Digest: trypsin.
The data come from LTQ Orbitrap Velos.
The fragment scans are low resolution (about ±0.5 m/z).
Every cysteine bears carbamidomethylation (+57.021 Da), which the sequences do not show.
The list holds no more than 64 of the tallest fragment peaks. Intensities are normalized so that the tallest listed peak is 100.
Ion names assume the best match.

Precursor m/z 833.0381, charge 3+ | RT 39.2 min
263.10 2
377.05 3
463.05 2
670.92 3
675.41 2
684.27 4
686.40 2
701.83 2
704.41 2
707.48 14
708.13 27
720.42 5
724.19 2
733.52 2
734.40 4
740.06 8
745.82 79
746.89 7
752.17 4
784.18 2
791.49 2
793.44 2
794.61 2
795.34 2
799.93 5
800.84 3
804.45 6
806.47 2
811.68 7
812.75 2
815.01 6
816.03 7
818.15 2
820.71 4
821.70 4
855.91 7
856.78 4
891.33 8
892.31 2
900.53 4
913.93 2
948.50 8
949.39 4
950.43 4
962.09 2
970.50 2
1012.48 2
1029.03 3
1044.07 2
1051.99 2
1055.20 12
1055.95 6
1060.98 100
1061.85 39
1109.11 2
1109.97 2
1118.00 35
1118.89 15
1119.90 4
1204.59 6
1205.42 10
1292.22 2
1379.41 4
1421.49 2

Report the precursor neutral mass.
2496.092 Da, i.e. (m/z − 1.00728) × 3.

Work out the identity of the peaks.
1204.59 (y9) | 855.91 (y13++) | 891.33 (y14++ +A) | 948.50 (y15++ +N) | 1012.48 (y16++ +Q) | 1060.98 (y17++ +P) | 708.13 (y17+++) | 1118.00 (y18++ +N) | 745.82 (y18+++) | 263.10 (b2 +VY) | 377.05 (b3 +N) | 1051.99 (y17-H2O++)

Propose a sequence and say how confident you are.
VYNPQNAEDDM[Oxidation]IEMEEERLR
Confidence: 85%
Also possible: VYNPQNAEDDMIEM[Oxidation]EEERLR, probability 15%
Too few site-determining ions to place the modification firmly.

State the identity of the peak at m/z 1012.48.
m/z 1012.48 is y16++: the last 16 residues (QNAEDDMIEMEEERLR), charge 2+.

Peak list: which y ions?
y9, y13, y14, y15, y16, y17 and y18.